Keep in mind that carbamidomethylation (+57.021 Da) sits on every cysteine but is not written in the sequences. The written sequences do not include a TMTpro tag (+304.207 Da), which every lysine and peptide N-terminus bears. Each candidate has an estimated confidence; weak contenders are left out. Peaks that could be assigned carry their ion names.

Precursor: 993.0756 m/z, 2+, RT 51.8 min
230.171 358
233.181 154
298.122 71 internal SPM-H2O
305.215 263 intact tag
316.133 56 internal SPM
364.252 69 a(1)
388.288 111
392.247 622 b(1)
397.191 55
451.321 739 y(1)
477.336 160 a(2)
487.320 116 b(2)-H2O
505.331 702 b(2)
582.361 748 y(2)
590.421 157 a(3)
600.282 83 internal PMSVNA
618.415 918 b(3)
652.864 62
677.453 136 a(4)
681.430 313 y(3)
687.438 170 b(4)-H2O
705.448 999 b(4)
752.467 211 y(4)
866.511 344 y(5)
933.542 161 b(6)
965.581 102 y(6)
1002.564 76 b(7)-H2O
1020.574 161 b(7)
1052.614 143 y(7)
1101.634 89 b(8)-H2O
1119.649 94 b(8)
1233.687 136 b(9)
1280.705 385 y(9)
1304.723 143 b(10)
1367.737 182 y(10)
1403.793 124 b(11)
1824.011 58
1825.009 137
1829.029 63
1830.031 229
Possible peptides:
- SLLSPMSVNAVMK | 99%
Molecular formula: C75[13C]14H155N17[15N]4O24S2
Intensity explained: 88%
Bond coverage: 11 of 12
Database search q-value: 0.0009
Organism: Homo sapiens
Observed mass: 1984.137 Da
Termini: one end was not made by the enzyme

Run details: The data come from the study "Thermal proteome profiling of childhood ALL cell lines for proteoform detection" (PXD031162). Organism of origin: Homo sapiens. enzyme=trypsin. Setup: Q Exactive HF, HCD.